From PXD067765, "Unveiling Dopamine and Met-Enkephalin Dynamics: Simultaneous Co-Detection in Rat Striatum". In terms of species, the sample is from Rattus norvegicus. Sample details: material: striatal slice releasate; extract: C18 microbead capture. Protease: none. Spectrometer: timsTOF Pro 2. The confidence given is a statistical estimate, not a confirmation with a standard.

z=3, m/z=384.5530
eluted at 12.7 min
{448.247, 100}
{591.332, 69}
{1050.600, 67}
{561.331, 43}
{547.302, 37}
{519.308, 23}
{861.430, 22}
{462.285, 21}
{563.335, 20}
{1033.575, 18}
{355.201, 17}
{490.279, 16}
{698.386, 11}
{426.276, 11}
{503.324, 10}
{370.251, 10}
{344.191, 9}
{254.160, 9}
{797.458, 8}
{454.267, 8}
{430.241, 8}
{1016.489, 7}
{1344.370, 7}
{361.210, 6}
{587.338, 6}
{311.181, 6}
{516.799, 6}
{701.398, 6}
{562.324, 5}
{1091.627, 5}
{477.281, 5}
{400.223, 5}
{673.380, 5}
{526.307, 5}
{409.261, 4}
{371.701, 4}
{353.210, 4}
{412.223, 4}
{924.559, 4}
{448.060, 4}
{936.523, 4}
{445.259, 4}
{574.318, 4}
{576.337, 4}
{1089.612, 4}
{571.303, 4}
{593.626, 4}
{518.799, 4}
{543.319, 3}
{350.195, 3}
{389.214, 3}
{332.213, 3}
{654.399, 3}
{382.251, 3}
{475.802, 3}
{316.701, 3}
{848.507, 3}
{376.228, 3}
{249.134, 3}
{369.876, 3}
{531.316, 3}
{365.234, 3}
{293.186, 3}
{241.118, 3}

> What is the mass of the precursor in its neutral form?
1150.637 Da, obtained as 3 × (m/z − 1.00728).

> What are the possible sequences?
TPRVHISSVR
Estimated confidence: very strong

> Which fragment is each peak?
254.160 -> int(PR); 344.191 -> y3-17; 355.201 -> b3; 361.210 -> y3; 426.276 -> a4; 430.241 -> y4-18; 448.247 -> y4; 454.267 -> b4; 477.281 -> y8^2; 490.279 -> int(PRVH); 516.799 -> y9-18^2; 543.319 -> y5-18; 561.331 -> y5; 563.335 -> a5; 574.318 -> b5-17; 576.337 -> p^2; 591.332 -> b5; 698.386 -> y6; 797.458 -> y7; 861.430 -> b8-17; 936.523 -> y8-17; 1033.575 -> y9-17; 1050.600 -> y9

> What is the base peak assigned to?
m/z 448.247 is due to y4, that is, the last 4 residues (SSVR), charge 1+.